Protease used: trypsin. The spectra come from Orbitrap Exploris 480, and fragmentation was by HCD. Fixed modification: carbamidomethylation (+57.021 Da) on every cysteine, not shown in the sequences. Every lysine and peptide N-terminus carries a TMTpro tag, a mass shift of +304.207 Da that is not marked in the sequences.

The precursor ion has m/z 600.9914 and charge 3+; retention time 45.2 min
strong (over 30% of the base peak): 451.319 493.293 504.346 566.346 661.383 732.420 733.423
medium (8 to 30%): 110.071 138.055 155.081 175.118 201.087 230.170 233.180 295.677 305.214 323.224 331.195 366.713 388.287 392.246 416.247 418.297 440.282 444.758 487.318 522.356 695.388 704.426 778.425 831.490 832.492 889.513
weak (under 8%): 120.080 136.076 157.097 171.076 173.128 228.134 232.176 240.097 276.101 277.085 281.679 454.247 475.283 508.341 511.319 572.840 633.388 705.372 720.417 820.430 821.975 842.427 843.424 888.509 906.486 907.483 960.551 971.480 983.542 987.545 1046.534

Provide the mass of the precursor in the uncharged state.
1799.952 Da, found by subtracting 1.00728 from the m/z and multiplying the difference by 3.

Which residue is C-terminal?
Residue: lysine (K).

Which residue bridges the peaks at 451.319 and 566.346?
Here the gap is 115.027, a match for aspartate (D) with its residue mass of 115.027.

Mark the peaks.
732.420 [b5], 661.383 [b4], 451.319 [y1], 566.346 [y2], 493.293 [b2], 695.388 [y3], 305.214 [whole tag], 392.246 [b1], 832.492 [b6 M+1], 831.490 [b6], 704.426 [a5], 778.425 [y4-CH4SO], 276.101 [GAM[Oxidation] internal], 633.388 [a4], 888.509 [b7], 475.283 [b2-H2O], 228.134 [AVG internal], 906.486 [y6-CH4SO], 705.372 [y11 2+], 842.427 [y4]

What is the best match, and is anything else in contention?
STPAAVGAM[Oxidation]EDK (confidence 0.99)

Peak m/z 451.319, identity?
m/z 451.319 corresponds to y1, i.e. the last residue (K), charge 1+.

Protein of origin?
Testin (TES, Q9UGI8), residues 214 to 225.